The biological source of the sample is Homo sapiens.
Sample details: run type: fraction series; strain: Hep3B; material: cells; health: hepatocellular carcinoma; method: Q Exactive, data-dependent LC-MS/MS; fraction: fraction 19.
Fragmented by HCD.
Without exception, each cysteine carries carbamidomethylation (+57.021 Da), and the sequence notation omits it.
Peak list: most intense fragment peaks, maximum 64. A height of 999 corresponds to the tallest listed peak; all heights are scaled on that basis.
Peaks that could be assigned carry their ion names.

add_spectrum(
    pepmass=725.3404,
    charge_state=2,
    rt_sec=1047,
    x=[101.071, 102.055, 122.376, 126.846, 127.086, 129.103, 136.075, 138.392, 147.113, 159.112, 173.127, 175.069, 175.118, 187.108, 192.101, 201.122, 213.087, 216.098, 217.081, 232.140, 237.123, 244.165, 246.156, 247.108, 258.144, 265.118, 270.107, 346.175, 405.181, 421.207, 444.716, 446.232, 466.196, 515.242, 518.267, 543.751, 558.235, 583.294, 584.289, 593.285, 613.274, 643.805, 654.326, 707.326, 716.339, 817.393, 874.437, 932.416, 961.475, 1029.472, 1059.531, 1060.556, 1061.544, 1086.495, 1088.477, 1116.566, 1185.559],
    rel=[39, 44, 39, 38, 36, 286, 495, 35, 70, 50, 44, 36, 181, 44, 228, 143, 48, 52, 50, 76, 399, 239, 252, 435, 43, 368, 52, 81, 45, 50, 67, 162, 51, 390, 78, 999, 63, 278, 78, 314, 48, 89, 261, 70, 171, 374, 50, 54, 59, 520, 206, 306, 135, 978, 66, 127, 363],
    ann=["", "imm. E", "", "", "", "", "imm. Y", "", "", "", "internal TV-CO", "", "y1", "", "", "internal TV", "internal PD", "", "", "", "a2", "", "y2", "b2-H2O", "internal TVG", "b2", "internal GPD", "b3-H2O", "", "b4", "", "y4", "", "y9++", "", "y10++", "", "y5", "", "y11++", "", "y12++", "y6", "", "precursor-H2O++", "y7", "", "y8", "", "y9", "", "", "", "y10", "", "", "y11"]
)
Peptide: YTVGPDYAHAEAR
P(correct): 99%
Calculated monoisotopic mass: 1448.6684 Da
Matched intensity: 73%
Bonds covered: 11 of 12
Observed mass: 1448.666 Da
Order taken from the database: A10-E11